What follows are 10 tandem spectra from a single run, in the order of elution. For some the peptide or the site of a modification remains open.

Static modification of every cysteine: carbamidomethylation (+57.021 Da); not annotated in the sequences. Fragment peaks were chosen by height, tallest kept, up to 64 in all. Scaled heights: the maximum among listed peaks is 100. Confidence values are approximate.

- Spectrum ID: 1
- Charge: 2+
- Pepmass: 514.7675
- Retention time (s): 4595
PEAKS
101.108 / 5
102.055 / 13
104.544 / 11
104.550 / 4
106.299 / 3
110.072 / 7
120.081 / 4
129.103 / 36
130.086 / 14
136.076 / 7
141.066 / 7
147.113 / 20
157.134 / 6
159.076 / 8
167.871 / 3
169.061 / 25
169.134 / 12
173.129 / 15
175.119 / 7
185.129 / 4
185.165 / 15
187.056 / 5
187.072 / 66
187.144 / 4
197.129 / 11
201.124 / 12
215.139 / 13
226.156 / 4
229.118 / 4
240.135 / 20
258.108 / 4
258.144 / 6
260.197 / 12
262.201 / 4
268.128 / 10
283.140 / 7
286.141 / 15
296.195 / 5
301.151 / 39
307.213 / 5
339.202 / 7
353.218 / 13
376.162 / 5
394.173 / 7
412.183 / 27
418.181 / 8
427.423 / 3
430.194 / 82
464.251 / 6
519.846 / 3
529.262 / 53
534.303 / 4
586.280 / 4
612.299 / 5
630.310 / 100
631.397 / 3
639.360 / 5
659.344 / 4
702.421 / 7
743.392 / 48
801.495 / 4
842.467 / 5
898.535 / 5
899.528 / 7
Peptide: EGVITVED(-h2o)GK [0.85]; or another sequence or form [0.15]
Fragment ions:
y6+	630.310
y4+	430.194
b2+	187.072
y5+	529.262
y7+	743.392
y3+	301.151
y1-H2O+	129.103
y4-H2O+	412.183
b2-H2O+	169.061
y1+	147.113
b3+	286.141
internal-TV-CO	173.129
y1-NH3+	130.086
a1+	102.055
internal-IT	215.139
internal-TV	201.124
internal-IT-H2O	197.129
b3-H2O+	268.128
a2+	159.076
y3-H2O+	283.140
a3+	258.144
Imm-K	101.108
y6-H2O+	612.299
y8+	842.467
internal-VE	229.118
internal-IT-CO	187.144

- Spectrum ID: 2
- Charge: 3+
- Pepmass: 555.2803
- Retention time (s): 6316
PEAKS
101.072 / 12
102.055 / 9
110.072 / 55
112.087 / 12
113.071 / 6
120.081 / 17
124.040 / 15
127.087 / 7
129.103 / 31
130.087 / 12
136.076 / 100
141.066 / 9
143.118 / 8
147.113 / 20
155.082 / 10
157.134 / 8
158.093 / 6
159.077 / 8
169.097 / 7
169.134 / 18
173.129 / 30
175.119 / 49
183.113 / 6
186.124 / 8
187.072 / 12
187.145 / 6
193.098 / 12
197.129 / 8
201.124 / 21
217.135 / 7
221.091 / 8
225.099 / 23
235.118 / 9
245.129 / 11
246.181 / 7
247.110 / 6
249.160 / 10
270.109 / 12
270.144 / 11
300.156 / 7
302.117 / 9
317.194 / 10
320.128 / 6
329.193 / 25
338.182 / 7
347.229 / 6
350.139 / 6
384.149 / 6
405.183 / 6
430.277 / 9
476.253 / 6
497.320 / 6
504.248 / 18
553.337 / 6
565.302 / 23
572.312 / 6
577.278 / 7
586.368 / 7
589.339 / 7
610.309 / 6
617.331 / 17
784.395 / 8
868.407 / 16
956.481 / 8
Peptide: KEM(ox)VLPGDNVSMTVK [0.85]; or another sequence or form [0.15]
Fragment ions:
y1-H2O+	129.103
y5+	565.302
y1+	147.113
b4+	504.248
b5+	617.331
y1-NH3+	130.087
Imm-E	102.055
y2+	246.181
a5+	589.339
a4+	476.253
y3+	347.229
b5-CH4SO+	553.337
b3+	405.183

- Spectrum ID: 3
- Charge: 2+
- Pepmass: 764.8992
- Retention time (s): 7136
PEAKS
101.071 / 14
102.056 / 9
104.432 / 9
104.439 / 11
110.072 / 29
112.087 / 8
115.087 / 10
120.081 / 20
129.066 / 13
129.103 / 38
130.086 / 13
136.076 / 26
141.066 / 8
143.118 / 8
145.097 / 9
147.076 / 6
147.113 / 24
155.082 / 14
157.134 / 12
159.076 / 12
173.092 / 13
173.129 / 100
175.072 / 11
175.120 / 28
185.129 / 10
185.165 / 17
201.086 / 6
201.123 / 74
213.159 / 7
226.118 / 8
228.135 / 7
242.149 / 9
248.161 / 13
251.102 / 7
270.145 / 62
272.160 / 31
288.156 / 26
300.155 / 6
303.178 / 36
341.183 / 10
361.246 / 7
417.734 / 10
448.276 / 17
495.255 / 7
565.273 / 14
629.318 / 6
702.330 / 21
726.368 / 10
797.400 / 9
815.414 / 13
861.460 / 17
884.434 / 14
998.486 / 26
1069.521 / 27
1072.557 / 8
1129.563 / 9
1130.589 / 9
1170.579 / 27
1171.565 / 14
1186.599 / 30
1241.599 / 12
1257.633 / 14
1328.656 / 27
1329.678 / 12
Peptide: TVAAGGGSILHFDGAR [0.99]
Fragment ions:
a2+	173.129
b2+	201.123
y3+	303.178
b3+	272.160
y12+	1186.599
Imm-H	110.072
y1+	175.120
y14+	1328.656
y6+	702.330
Imm-F	120.081
y13+	1257.633
y5+	565.273
internal-AG-CO	101.071
internal-AG	129.066
y7+	815.414
internal-VAA	242.149
y11+	1129.563
y7-H2O+	797.400
Imm-R-NH3	112.087
y10+	1072.557
y13++	629.318

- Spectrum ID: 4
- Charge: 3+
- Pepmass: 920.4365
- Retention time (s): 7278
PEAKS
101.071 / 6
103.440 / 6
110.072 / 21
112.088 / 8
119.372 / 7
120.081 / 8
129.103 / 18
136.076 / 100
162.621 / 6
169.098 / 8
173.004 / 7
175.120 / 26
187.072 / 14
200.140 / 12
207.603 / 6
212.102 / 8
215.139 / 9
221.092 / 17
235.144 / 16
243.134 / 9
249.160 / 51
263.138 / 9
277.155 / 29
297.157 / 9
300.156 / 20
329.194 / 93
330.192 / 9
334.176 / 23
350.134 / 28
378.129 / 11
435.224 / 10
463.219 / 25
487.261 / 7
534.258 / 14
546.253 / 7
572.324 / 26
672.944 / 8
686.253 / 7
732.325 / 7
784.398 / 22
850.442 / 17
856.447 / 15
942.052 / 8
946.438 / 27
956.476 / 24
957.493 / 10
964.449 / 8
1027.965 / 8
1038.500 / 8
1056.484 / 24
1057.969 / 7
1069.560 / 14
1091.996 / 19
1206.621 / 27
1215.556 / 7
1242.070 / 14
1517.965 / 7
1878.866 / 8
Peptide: IYGELAGYGMSSDAHHITAPDKDGPR isolated at M+1 [0.99]
Fragment ions:
Imm-Y	136.076
y3+	329.194
a2+	249.160
b2+	277.155
internal-YGE	350.134
y11+	1206.621
y18++	946.438
y5+	572.324
y1+	175.120
b4+	463.219
y9+	956.476
y20++	1056.484
b3+	334.176
y7+	784.398
Imm-H	110.072
internal-GEL	300.156
y21++	1091.996
internal-YG	221.092
y10+	1069.560
internal-GE	187.072
a4+	435.224
internal-EL	243.134
internal-IT	215.139
y19++	1027.965
internal-AP	169.098
Imm-R-NH3	112.088
b23++	1215.556

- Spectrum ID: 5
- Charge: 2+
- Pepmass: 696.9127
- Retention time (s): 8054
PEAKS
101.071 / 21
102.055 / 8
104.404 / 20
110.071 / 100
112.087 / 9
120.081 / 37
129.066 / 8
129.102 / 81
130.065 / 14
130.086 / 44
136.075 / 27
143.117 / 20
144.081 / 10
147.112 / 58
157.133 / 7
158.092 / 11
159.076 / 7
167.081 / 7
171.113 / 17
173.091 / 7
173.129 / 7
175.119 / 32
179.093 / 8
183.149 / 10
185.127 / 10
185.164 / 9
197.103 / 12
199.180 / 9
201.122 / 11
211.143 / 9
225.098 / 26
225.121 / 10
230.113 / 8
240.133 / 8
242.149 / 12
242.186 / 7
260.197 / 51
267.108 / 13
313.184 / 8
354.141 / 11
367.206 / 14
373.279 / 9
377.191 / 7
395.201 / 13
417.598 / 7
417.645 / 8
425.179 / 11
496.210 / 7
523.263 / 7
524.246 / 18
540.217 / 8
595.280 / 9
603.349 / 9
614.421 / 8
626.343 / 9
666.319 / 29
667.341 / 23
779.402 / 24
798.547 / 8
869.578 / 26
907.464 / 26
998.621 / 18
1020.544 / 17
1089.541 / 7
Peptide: VASHEAAIQLILK [0.99]
Fragment ions:
Imm-H	110.071
y1-H2O+	129.102
y1+	147.112
y2+	260.197
y1-NH3+	130.086
b7+	666.319
b9+	907.464
internal-SH	225.098
y8+	869.578
b8+	779.402
Imm-Q	101.071
a2+	143.117
b5+	524.246
y9+	998.621
b10+	1020.544
b2+	171.113
a4+	367.206
b4+	395.201
internal-HE	267.108
internal-SH-CO	197.103
internal-IQ	242.149
internal-SHE	354.141
internal-ASHE	425.179
internal-AI	185.127
y11-NH3++	603.349
b6+	595.280
y3+	373.279
y5+	614.421
Imm-E	102.055
b3-H2O+	240.133
internal-AIQ	313.184
y7+	798.547
b4-H2O+	377.191
internal-AI-CO	157.133
y2-H2O+	242.186
internal-AS	159.076

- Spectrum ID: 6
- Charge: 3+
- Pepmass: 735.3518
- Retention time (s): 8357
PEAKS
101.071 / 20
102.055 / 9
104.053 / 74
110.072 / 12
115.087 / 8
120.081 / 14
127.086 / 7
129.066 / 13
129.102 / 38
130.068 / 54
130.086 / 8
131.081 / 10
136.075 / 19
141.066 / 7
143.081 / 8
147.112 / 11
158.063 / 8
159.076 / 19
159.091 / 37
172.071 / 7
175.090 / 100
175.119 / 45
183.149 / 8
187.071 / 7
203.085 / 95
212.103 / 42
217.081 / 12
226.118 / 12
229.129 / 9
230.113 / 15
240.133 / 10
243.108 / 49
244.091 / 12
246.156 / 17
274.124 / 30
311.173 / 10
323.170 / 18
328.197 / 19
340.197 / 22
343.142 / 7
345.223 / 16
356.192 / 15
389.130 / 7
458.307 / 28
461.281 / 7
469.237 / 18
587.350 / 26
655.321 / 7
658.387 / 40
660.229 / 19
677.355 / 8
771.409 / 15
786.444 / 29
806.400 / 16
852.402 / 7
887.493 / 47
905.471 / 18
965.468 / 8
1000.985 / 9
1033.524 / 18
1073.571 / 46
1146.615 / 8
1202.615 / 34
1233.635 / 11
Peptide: MAASADDPNKEWTQAELVAR isolated at M+1 [0.99]
Fragment ions:
a2+	175.090
b2+	203.085
Imm-M	104.053
y8+	887.493
y9+	1073.571
y1+	175.119
internal-PN	212.103
y6+	658.387
Imm-W	159.091
y10+	1202.615
b3+	274.124
y7+	786.444
y4+	458.307
y5+	587.350
internal-PNK	340.197
Imm-Q	101.071
y3-NH3+	328.197
internal-AS	159.076
internal-PNKE	469.237
y2+	246.156
y3+	345.223
internal-TQ	230.113
y13++	771.409
internal-AS-CO	131.081
y18++	1000.985
Imm-E	102.055
y2-NH3+	229.129
internal-AA	143.081
internal-AA-CO	115.087
y17++	965.468
b4-H2O+	343.142
internal-SADD	389.130
internal-PNKEW	655.321
internal-AD	187.071
internal-AS-H2O	141.066

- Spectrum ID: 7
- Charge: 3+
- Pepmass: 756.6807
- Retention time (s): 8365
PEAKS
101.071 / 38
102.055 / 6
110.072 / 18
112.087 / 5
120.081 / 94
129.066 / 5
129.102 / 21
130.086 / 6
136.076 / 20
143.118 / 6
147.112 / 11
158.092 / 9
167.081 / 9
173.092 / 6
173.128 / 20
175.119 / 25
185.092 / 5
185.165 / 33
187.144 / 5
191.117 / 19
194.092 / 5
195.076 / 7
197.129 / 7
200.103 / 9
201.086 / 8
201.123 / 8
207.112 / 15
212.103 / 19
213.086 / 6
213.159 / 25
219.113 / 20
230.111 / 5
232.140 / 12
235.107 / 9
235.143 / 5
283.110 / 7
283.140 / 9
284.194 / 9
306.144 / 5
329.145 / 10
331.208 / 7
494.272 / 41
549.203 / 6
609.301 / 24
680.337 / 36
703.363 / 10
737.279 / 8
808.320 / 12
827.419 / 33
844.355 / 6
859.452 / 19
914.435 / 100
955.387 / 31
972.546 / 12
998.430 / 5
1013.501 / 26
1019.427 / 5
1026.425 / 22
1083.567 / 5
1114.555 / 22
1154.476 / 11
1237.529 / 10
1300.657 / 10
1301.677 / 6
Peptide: FASTHD(-h2o)GEQAQTVSFADYVGR [0.60]; or FASTHDGE(-h2o)QAQTVSFADYVGR [0.15]; or FAST(-h2o)HDGEQAQTVSFADYVGR [0.10]; or another sequence or form [0.15]
Fragment ions (top candidate):
y8+	914.435
Imm-F	120.081
y4+	494.272
Imm-Q	101.071
y6+	680.337
b9+	955.387
y9+	1013.501
y1+	175.119
y5+	609.301
b10+	1026.425
y10+	1114.555
Imm-Y	136.076
b2+	219.113
internal-TV-CO	173.128
a2+	191.117
internal-QT-H2O	212.103
Imm-H	110.072
internal-SF-CO	207.112
y2+	232.140
b11+	1154.476
internal-EQA	329.145
b12-H2O+	1237.529
internal-SF	235.107
internal-QA	200.103
y1-NH3+	158.092
internal-TV	201.123
y3+	331.208
Imm-E	102.055
Imm-R-NH3	112.087
internal-QT	230.111
a10+	998.430
b3+	306.144

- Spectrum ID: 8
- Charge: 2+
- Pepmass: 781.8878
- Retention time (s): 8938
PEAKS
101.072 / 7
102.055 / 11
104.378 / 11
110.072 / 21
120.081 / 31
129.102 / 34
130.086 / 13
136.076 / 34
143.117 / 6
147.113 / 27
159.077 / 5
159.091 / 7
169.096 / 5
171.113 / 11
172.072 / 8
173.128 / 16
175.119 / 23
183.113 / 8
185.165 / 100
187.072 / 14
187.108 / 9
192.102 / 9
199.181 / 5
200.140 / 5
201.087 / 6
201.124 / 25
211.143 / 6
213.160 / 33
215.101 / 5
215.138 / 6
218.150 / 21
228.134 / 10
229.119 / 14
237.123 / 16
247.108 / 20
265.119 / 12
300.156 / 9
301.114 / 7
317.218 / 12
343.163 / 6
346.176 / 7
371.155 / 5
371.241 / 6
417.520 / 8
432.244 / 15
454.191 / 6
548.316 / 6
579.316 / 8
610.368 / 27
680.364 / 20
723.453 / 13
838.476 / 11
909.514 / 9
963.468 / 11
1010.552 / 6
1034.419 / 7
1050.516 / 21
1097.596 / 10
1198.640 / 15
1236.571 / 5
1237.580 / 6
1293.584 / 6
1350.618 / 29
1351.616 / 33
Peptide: VLGGGESD(-h2o)SVTFDVAK [0.80]; or VLGGGESDS(-h2o)VTFDVAK [0.05]; or another sequence or form [0.15]
Fragment ions (top candidate):
a2+	185.165
y1-H2O+	129.102
y14+ isotope	1351.616
b2+	213.160
Imm-F	120.081
y14+	1350.618
y1+	147.113
y2-NH3+	201.124
y10+	1050.516
y2+	218.150
y6+	680.364
y4+	432.244
internal-GE	187.072
y1-NH3+	130.086
y3+	317.218
internal-LG	171.113
Imm-E	102.055
y9+	963.468
internal-LGG	228.134
internal-SV	187.108
y5+	579.316
internal-GGG	172.072
internal-GGGE	301.114
internal-LG-CO	143.117
y12+ isotope	1237.580
y13+	1293.584
internal-SV-H2O	169.096
y2-H2O+	200.140
y12+	1236.571
internal-GE-CO	159.077
internal-DV	215.101
internal-SD(-h2o)SV	371.155

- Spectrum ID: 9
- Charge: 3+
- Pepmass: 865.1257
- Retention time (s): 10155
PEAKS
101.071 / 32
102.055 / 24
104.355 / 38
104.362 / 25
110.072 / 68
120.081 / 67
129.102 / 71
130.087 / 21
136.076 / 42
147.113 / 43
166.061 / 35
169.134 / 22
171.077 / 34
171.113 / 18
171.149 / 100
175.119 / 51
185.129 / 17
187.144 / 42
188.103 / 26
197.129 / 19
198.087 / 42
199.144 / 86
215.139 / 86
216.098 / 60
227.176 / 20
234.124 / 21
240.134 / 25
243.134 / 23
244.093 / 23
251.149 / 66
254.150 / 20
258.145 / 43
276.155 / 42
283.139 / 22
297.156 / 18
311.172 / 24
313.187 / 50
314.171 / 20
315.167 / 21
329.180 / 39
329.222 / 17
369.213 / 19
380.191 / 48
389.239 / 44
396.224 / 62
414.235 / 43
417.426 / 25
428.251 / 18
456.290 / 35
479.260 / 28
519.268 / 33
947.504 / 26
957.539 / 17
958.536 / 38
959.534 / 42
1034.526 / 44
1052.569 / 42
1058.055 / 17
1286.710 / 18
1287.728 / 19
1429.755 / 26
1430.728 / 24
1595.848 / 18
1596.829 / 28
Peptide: LHEVPGVGHAPTLMTPEQIEPIAR isolated at M+1 [0.90]
Fragment ions:
Imm-H	110.072
b2+	251.149
y1+	175.119
b3+	380.191
y9+	1052.569
y4+	456.290
Imm-Q	101.071
b4+	479.260
b4++	240.134
Imm-E	102.055
y14+	1595.848

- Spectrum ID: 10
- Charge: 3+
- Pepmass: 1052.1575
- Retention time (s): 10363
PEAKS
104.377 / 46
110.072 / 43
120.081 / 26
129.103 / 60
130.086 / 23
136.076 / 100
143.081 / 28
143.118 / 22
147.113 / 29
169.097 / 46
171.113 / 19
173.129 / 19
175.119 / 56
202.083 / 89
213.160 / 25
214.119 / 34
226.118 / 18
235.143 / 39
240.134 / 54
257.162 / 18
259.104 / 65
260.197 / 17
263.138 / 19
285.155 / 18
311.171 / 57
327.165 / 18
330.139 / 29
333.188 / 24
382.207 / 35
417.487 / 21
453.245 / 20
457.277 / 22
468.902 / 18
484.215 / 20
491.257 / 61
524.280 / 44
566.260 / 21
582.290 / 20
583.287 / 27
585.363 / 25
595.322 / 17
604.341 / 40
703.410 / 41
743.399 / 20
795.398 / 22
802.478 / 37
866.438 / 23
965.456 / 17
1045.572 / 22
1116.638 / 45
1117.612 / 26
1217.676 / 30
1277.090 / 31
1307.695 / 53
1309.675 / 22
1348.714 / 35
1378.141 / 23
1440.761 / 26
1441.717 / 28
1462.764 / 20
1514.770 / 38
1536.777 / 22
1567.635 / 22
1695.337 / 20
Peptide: NSGAATVVEGTGDHGCEYMTGGTVVVLGTTGR isolated at M+1 [0.90]
Fragment ions:
Imm-Y	136.076
b2+	202.083
b3+	259.104
y5+	491.257
y1+	175.119
y12+	1116.638
Imm-H	110.072
y7+	703.410
y6+	604.341
y8+	802.478
y14+	1348.714
y25++	1277.090
y13+	1217.676
b4+	330.139
b7-H2O+	583.287
y3+	333.188
b6-H2O+	484.215

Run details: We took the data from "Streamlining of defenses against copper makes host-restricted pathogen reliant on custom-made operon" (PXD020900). The sample comes from Bordetella bronchiseptica. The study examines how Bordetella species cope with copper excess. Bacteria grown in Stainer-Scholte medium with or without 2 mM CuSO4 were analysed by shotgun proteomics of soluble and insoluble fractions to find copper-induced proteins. Conditions of this sample: material: cells; medium: Stainer-Scholte medium. Digestion of the proteins employed trypsin. Tandem mass spectra were obtained on Q Exactive.